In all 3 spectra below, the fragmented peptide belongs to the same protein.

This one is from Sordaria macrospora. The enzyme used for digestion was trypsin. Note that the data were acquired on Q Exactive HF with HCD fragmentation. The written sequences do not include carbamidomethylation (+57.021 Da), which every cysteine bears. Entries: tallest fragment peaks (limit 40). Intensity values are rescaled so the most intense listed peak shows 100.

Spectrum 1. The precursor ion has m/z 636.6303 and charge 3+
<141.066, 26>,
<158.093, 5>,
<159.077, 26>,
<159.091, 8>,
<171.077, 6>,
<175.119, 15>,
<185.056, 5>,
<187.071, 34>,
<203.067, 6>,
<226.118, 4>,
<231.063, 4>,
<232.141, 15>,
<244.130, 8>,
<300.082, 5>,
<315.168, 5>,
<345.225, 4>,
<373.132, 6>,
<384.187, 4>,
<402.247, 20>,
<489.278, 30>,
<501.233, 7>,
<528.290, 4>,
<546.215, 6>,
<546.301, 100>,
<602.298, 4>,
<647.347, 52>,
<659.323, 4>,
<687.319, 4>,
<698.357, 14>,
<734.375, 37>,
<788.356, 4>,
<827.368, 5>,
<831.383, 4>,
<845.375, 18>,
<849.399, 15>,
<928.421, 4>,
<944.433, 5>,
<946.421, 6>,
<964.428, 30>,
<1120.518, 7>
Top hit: ADADKWTGVDDSTGSGIGR (0.99)
Ions assigned: 158.093 is y1-NH3; 159.077 is a2; 159.091 is imm(W); 175.119 is y1; 185.056 is internal-DS-H2O; 187.071 is b2; 203.067 is internal-DS; 231.063 is internal-DD; 232.141 is y2; 244.130 is internal-DK; 315.168 is y7-H2O++; 345.225 is y3; 373.132 is b4; 402.247 is y4; 489.278 is y5; 501.233 is b5; 528.290 is y6-H2O; 546.301 is y6; 647.347 is y7; 687.319 is b6; 734.375 is y8; 788.356 is b7; 827.368 is b8-H2O; 831.383 is y9-H2O; 845.375 is b8; 849.399 is y9; 944.433 is b9; 946.421 is y10-H2O; 964.428 is y10; 1120.518 is y12

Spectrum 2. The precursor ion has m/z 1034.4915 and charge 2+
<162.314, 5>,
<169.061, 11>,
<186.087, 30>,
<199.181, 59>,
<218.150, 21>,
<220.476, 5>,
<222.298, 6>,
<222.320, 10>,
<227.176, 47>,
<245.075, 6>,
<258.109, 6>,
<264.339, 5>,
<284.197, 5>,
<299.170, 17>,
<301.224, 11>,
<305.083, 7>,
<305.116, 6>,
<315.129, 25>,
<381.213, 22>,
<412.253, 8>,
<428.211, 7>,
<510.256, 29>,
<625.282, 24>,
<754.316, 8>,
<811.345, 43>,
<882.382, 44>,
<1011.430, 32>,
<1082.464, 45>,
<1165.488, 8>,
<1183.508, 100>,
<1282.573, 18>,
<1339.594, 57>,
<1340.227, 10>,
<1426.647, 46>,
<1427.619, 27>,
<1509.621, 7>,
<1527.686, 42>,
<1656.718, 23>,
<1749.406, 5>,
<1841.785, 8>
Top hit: LLGQETSGVTAEAGEDEYAK (0.99)
Ions assigned: 186.087 is internal-GQ; 199.181 is a2; 218.150 is y2; 227.176 is b2; 245.075 is internal-ED; 258.109 is internal-QE; 284.197 is b3; 299.170 is internal-LGQ; 315.129 is internal-GQE; 381.213 is y3; 412.253 is b4; 428.211 is internal-LGQE; 510.256 is y4; 625.282 is y5; 754.316 is y6; 811.345 is y7; 882.382 is y8; 1011.430 is y9; 1082.464 is y10; 1165.488 is y11-H2O; 1183.508 is y11; 1282.573 is y12; 1339.594 is y13; 1426.647 is y14; 1527.686 is y15; 1656.718 is y16; 1841.785 is y18

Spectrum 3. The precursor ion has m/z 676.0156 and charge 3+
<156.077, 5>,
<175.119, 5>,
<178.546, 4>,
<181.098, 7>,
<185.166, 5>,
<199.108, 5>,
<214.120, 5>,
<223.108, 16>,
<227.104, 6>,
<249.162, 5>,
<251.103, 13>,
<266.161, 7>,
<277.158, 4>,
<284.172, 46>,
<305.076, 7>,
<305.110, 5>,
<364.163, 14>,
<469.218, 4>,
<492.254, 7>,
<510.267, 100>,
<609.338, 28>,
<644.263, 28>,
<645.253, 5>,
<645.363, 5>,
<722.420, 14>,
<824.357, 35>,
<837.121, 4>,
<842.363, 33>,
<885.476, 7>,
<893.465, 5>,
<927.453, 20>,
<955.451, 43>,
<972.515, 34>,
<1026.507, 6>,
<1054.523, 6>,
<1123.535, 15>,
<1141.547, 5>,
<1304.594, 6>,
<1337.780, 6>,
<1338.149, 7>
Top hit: DRNEEPTLVSYIVPEHK (0.99)
Ions assigned: 181.098 is internal-PT-H2O; 199.108 is internal-PT; 223.108 is internal-SY-CO; 227.104 is internal-EP; 251.103 is internal-SY; 266.161 is y2-H2O; 284.172 is y2; 364.163 is internal-PEH; 469.218 is b8-H2O++; 492.254 is y4-H2O; 510.267 is y4; 609.338 is y5; 644.263 is b5; 722.420 is y6; 824.357 is b7-H2O; 842.363 is b7; 885.476 is y7; 927.453 is a8; 955.451 is b8; 972.515 is y8; 1054.523 is b9; 1123.535 is b10-H2O; 1141.547 is b10

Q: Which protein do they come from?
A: Alpha-aminoadipate reductase (SMACR_01210, A0A8S8ZNX2).

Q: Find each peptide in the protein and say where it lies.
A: DRNEEPTLVSYIVPEHK (520-536), LLGQETSGVTAEAGEDEYAK (708-727), ADADKWTGVDDSTGSGIGR (1079-1097).

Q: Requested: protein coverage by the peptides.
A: Together they cover 56 out of 1147 residues (5%).